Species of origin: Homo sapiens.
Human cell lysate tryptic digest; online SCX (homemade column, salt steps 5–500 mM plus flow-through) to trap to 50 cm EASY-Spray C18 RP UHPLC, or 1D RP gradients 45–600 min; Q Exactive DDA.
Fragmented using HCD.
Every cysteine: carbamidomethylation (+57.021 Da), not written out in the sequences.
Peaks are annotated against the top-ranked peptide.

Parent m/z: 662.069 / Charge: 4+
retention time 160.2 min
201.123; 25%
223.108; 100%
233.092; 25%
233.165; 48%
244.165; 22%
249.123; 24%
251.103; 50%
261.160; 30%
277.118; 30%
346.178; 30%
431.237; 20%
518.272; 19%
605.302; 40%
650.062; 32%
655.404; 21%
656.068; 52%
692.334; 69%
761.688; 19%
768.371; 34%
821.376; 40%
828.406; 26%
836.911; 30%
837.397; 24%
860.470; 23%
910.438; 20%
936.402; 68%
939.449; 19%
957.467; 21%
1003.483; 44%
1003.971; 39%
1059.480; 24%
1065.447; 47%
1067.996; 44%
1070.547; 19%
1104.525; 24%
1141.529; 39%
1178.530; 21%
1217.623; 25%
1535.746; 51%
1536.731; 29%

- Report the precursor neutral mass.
  2644.247 Da, found by subtracting 1.00728 from the m/z and multiplying the difference by 4.

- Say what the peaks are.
  201.12 = int. SL, 223.11 = a2, 233.09 = b2-H2O, 233.17 = int. LF-CO, 249.12 = int. FE-CO, 251.10 = b2, 261.16 = int. LF, 277.12 = int. FE, 346.18 = b3-H2O, 431.24 = y3, 518.27 = y4, 605.30 = y5, 692.33 = y6, 768.37 = y13^2, 821.38 = y7, 836.91 = y14^2, 910.44 = y15^2, 936.40 = y8, 1003.48 = y16^2, 1059.48 = y17-NH3^2, 1065.45 = y9, 1068.00 = y17^2, 1141.53 = y18^2, 1178.53 = y10, 1535.75 = y13

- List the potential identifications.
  {"YSLFEWFHPLFLEDESSSFHK": "99%"}

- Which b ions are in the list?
  b2.

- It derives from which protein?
  Plasma alpha-L-fucosidase (FUCA2, Q9BTY2), residues 181 to 201.

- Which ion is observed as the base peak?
  The annotation at m/z 223.108 is a2, which stands for the first 2 residues (YS), charge 1+, minus CO.